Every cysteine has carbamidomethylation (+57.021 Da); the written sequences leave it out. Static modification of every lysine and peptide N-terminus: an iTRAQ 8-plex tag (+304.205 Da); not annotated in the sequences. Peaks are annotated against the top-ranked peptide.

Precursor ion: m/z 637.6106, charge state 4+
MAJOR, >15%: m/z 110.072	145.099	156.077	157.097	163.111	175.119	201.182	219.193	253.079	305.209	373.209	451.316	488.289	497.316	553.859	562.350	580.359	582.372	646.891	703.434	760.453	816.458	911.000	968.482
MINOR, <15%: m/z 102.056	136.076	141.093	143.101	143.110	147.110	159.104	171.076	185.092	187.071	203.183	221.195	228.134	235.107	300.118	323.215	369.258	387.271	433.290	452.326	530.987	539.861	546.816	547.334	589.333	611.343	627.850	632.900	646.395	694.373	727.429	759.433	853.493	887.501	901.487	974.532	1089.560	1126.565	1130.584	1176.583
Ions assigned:
451.32: y1 +K
580.36: y2 +E
727.43: y3 +F
369.26: b1^2 +K
433.29: b2^2 +Q
497.32: b3^2 +Q
553.86: b4^2 +I
582.37: b5^2 +G
646.89: b6^2 +E
703.43: b7^2 +L
760.45: b8^2 +N
853.49: b10^2 +AD
911.00: b11^2 +D
562.35: y2-18
102.06: imm E
Interpretation: KQQIGELNADDFEK 0.99
Modified residues: only the fixed ones
Elemental formula: C91[13C]21H183N28[15N]3O35
Precursor error: +1.0 ppm
Intensity explained: 37%
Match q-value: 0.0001
Precursor neutral mass: 2546.413 Da
Peptide ends: one end was not made by the enzyme
Stretches of unproven order: A9-D10

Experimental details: This one is from Penaeus vannamei. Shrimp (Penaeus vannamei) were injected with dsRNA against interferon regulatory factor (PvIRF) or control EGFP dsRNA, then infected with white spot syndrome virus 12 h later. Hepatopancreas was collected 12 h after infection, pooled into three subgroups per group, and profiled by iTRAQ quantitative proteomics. Experimental condition: material: hepatopancreas; treatment: white spot syndrome virus infection; time: 12 h post infection. Digestion was done with trypsin. Spectrometer: Q Exactive HF.